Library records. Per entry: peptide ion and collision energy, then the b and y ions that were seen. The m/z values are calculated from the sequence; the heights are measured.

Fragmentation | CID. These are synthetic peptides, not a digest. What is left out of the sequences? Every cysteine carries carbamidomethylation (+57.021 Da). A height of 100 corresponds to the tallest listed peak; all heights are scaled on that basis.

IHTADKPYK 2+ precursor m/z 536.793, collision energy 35
251.1503 71 b2
310.1761 4 y2
333.6821 7 b6^2
352.1979 13 b3
361.1976 2 y6^2
382.2085 4 b7^2
407.2289 27 y3
423.2350 13 b4
463.7402 16 b8^2
480.2509 42 y8^2
650.3508 8 y5
666.3569 16 b6
721.3879 19 y6
822.4356 100 y7
926.4730 12 b8

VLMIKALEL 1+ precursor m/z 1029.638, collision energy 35
344.2002 8 b3
457.2843 10 b4
573.3607 11 y5
585.3793 7 b5
656.4164 40 b6
686.4447 15 y6
769.5004 68 b7
817.4852 5 y7
898.5430 100 b8

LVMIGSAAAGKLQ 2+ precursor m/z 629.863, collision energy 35
213.1598 9 b2
260.1605 27 y2
344.2002 27 b3
388.2554 18 y3
445.2769 100 y4
457.2843 18 b4
500.2864 18 b11^2
514.3058 18 b5
516.3140 64 y5
523.7868 36 y11^2
556.8284 36 b12^2
573.3210 18 y12^2
587.3511 82 y6
601.3378 45 b6
658.3882 18 y7
672.3749 27 b7
743.4120 36 b8
745.4203 36 y8
802.4418 64 y9
814.4492 64 b9
871.4706 45 b10
915.5258 27 y10
999.5656 55 b11
1046.5663 18 y11
1112.6497 100 b12